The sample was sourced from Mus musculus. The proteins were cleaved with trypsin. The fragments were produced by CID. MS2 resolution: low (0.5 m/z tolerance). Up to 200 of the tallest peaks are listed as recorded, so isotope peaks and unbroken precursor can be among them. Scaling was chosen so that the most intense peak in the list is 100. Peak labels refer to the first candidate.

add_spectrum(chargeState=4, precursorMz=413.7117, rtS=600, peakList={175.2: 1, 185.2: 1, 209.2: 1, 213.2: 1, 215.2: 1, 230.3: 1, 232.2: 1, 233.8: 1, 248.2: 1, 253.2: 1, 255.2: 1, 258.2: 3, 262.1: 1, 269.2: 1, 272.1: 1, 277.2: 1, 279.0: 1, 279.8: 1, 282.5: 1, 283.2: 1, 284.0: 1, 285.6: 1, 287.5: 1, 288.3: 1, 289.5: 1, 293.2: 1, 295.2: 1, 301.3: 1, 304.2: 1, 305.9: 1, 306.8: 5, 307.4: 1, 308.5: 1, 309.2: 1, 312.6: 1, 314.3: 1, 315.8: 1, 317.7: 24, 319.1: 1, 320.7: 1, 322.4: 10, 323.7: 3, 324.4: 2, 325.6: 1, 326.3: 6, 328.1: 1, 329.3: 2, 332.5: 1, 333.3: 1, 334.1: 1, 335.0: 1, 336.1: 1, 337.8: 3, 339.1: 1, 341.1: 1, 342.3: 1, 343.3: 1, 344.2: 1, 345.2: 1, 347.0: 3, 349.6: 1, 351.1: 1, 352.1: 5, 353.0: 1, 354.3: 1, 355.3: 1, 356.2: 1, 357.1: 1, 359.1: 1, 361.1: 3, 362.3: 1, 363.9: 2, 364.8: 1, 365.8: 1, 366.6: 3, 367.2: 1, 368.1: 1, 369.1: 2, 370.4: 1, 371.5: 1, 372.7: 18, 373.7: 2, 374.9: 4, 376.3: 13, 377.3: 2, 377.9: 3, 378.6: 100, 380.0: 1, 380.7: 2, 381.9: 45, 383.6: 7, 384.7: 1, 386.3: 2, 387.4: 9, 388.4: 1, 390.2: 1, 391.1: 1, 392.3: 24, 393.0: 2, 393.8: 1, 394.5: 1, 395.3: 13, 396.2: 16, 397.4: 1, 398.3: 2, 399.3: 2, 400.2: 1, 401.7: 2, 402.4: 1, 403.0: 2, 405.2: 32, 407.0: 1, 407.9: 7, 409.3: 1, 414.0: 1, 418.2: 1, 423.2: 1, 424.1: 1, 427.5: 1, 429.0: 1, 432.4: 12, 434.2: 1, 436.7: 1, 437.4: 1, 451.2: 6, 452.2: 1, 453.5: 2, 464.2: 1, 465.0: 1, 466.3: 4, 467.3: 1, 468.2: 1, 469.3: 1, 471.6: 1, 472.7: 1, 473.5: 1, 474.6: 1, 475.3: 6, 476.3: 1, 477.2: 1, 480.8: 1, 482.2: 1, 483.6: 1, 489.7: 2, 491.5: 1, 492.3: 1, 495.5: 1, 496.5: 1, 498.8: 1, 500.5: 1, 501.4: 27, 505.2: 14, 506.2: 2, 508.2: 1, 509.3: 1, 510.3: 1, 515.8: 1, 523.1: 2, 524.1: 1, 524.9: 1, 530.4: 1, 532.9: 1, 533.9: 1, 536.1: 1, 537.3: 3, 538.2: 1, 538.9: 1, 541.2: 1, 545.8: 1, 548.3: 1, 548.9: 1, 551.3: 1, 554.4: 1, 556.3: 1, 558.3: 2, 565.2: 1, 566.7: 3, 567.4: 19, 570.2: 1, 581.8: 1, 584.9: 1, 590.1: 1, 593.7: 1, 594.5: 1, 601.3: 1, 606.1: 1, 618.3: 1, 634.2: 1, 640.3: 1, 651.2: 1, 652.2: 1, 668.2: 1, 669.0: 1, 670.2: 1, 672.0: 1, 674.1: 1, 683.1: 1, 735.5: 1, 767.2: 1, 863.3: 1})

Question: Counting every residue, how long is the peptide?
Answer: 13 residues in total.

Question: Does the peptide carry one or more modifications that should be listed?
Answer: Yep: a TMT 6/10/11-plex tag on the N-terminus.

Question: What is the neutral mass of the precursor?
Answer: 1650.818 Da, calculated as (m/z − 1.00728) × 4.

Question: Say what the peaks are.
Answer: y3 +HGR (369.1), y6++ +QGP (326.3), y7++ +D (383.6), y8++ +P (432.4), y9++ +D (489.7), y10+++ +H (372.7), b3 +[+229.1629]-VHA (537.3), b4++ +H (337.8), b5++ +D (395.3), b7++ +PD (501.4), y3-NH3 (352.1), y5-H2O (505.2), y11+++ or b9+++ (396.2), y3-NH3 M+1 (353.0), y5-H2O M+1 (506.2), b3 M+1 (538.2)

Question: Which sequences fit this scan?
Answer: [+229.1629]-VHAHDPDQGPHGR
Confidence in the match: 0.99

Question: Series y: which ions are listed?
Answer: y3, y6, y7, y8, y9 and y10.

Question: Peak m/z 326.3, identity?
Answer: That's y6++ at m/z 326.3, in other words the last 6 residues (QGPHGR), charge 2+.

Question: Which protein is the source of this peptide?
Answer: Protocadherin-16 (Dchs1, E9PVD3), residues 701 to 713.

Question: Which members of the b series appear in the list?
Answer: b3, b4, b5 and b7.